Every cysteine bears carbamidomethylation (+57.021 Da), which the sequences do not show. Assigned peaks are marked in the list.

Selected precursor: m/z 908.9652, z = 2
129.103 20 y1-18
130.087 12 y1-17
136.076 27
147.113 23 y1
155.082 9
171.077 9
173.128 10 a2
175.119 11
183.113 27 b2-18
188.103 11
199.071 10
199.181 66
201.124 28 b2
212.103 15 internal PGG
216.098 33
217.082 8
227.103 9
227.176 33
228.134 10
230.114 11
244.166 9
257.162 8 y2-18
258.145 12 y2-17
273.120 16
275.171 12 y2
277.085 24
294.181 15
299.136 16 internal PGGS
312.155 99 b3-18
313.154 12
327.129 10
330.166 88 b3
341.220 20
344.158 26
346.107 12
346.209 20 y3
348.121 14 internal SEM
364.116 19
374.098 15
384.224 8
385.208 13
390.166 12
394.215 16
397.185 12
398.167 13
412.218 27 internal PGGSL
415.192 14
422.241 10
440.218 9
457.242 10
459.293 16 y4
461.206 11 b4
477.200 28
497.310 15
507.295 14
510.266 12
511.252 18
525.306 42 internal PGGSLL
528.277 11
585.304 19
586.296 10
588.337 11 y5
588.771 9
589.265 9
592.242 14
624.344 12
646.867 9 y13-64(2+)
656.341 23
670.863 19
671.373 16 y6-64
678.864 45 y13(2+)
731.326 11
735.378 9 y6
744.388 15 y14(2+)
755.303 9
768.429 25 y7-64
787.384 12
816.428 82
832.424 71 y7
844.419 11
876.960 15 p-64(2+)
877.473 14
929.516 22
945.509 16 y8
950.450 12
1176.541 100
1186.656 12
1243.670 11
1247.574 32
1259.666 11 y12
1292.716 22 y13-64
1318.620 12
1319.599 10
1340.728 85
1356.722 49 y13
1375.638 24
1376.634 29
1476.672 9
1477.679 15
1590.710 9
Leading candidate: ISEMPGGSLLPM[Oxidation]ELAQK, leaning; ISEM[Oxidation]PGGSLLPMELAQK, doubtful
Same sequence; the site is what is uncertain.
Protein: TIC 20 related, plastid import (TIC, D8LTM8); Organism: Ectocarpus siliculosus
Looks chimeric with: LINTGAAPEYMAYQFK (2+), giving b2 (227.176), y2 (294.181), b3 (341.220), y3 (422.241), y4 (585.304), y5 (656.341), y6 (787.384), y7 (950.450), y9 (1176.541), y10 (1247.574), y11 (1318.620), y12 (1375.638)

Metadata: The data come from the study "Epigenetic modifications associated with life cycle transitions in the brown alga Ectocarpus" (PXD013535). This sample is of Ectocarpus siliculosus origin. Sample conditions: strain: Ec32; material: histones from isolated nuclei; extract: acid-extracted histones, SDS-PAGE gel band, protease digest. Peptides were produced with trypsin as the protease. Fragmentation was carried out by HCD, with Q Exactive HF-X as the instrument.